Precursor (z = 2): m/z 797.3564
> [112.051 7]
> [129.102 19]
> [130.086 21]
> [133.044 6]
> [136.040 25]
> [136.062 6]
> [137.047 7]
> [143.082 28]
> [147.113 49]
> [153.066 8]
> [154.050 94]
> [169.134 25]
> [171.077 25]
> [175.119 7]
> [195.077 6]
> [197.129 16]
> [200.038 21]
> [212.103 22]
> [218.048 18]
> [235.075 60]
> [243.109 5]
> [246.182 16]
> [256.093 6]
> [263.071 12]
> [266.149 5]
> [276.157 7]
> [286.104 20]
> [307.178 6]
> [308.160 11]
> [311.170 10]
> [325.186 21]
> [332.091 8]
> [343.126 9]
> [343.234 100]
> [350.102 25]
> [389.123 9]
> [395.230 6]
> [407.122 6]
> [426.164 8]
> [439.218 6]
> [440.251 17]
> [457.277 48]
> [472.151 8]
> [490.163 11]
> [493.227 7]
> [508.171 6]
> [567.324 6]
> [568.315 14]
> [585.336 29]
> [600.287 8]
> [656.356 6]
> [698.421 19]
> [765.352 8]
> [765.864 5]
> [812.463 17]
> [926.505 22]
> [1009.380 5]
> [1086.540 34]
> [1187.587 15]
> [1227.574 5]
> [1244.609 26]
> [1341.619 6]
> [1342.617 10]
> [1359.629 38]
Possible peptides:
* SM[Oxidation]DGTC[Carbamidomethyl]NNLQNPVK, 0.99
Calculated monoisotopic mass: 1592.6923 Da; Precursor mass error: +3.7 ppm; Bonds covered: 12 of 13; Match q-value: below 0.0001; Species: Caenorhabditis elegans
Peak annotations: 343.234 y3+; 235.075 b2+; 147.113 y1+; 457.277 y4+; 1359.629 y12+; 1086.540 y9+; 585.336 y5+; 1244.609 y11+; 171.077 b2-CH4SO+; 169.134 internal PV-CO; 350.102 b3+; 926.505 y8+; 212.103 internal NP; 130.086 y1-NH3+; 286.104 b3-CH4SO+; 129.102 y1-H2O+; 698.421 y6+; 812.463 y7+; 440.251 y4-NH3+; 246.182 y2+; 197.129 internal PV; 1187.587 y10+; 568.315 y5-NH3+; 263.071 internal M[Oxidation]D; 490.163 b5-H2O+; 311.170 internal NPV; 1342.617 y12-NH3+; 389.123 internal C[Carbamidomethyl]NN; 343.126 b4-CH4SO+; 765.352 prec-CH4SO++; 332.091 b3-H2O+; 133.044 immonium C(cam); 407.122 b4+; 1341.619 y12-H2O+; 508.171 b5+; 1009.380 b9+; 243.109 internal QN; 1227.574 y11-NH3+

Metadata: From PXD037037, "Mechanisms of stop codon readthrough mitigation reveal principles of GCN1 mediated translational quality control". Species in the dataset: Caenorhabditis elegans and Homo sapiens. Protease for the digest: trypsin. Acquisition: HCD on Q Exactive HF.